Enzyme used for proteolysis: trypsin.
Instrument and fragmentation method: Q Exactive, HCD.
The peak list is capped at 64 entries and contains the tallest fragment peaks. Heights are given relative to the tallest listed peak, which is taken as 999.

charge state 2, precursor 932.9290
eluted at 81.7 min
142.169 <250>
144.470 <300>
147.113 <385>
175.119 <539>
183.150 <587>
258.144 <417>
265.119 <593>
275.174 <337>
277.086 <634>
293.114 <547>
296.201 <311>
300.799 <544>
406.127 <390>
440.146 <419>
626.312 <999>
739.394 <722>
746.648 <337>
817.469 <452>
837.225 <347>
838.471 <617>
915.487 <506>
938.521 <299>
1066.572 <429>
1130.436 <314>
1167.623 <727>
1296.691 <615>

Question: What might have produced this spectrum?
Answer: YEM[+15.9949]EETEVVITSYQK (confident)

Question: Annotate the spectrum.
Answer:
mz,ion
147.113,y1
258.144,y2-NH3
265.119,a2
275.174,y2
277.086,internal EM[+15.9949]
293.114,b2
406.127,internal EM[+15.9949]E
440.146,b3
626.312,y5
739.394,y6
838.471,y7
1066.572,y9
1167.623,y10
1296.691,y11

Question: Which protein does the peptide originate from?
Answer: Non-muscle caldesmon (Cald1, Q62736), residues 154 to 168.

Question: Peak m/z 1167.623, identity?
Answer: For m/z 1167.623, the assignment is y10: the last 10 residues (TEVVITSYQK), charge 1+.

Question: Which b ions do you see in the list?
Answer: b2 and b3.

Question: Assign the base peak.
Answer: m/z 626.312 is labelled y5, which refers to the last 5 residues (TSYQK), charge 1+.